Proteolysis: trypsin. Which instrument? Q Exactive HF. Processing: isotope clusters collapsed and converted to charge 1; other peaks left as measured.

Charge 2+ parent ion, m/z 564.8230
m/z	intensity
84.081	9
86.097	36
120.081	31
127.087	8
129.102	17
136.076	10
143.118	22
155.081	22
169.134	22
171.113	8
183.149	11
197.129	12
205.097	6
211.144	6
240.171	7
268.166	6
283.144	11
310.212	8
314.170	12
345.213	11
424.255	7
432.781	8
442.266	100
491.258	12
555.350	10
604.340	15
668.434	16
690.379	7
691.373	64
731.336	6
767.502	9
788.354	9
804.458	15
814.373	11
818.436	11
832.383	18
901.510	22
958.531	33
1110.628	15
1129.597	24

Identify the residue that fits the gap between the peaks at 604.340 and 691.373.
Gap 87.033: serine (S), residue mass 87.032.

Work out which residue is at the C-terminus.
It is arginine (R).

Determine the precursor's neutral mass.
1127.631 Da, from (m/z − 1.00728) × 2.

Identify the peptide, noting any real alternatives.
GIGPISINTTR - 0.99

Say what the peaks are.
y6 at 691.373, Imm-L/I at 86.097, y9 at 958.531, y8 at 901.510, a2 at 143.118, y7 at 804.458, y5 at 604.340, y4 at 491.258, b2 at 171.113, internal-IGP at 268.166

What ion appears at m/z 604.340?
The annotation at m/z 604.340 is y5, which stands for the last 5 residues (INTTR), charge 1+.

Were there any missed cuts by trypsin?
None present.

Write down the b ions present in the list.
b2.

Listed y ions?
y4, y5, y6, y7, y8 and y9.